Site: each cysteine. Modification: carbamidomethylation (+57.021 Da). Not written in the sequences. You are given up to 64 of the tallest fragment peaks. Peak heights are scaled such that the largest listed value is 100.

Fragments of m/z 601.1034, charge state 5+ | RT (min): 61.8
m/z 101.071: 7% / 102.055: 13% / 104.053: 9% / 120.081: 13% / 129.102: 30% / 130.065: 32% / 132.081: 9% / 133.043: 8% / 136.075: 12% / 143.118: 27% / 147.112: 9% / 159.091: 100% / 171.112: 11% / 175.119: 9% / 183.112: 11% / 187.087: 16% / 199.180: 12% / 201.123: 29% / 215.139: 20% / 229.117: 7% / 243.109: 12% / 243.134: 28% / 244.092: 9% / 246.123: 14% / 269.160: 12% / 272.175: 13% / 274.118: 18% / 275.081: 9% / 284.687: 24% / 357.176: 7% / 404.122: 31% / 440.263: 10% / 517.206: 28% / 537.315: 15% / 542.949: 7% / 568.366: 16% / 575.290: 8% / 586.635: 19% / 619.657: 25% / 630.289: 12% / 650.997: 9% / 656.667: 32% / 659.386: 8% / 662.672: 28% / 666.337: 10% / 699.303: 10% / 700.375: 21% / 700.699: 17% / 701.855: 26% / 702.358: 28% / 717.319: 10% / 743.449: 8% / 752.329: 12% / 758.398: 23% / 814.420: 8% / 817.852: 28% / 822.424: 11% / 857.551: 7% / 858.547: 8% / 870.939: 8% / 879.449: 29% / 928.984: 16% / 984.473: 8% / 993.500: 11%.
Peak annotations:
147.112	y1
568.366	y4
284.687	y4²⁺
666.337	y10²⁺
701.855	y11²⁺
758.398	y12²⁺
822.424	y13²⁺
879.449	y14²⁺
586.635	y14³⁺
928.984	y15²⁺
619.657	y15³⁺
993.500	y16²⁺
662.672	y16³⁺
275.081	b2
404.122	b3
517.206	b4
630.289	b5
717.319	b6
129.102	y1-H2O
870.939	y14-NH3²⁺
133.043	a1
183.112	internal LS-H2O
201.123	internal LS
215.139	internal EL-CO
229.117	internal EV
243.109	internal NQ
243.134	internal EL
244.092	internal NE
246.123	internal SW-CO
274.118	internal SW
357.176	internal NEL
101.071	Q immonium
102.055	E immonium
120.081	F immonium
159.091	W immonium
702.358	y11²⁺+i
Call: CNELLSWLEVNQLAEKDEFDHKRK
Chance of being right: 0.99
Calculated mass: 3000.4764 Da
Share of listed intensity explained: 65%
Protein: Heat shock 70 kDa protein 1-like (HSPA1L, P34931)
Protein positions: 576-599
Protein's organism: Homo sapiens
Residues whose order the peaks leave open: C1-N2, W7-L8, E15-D20, H21-R23

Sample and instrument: Sample organism: Homo sapiens. The sample: material: ejaculated spermatozoa. Proteolysis: trypsin. Note that fragmentation was by HCD.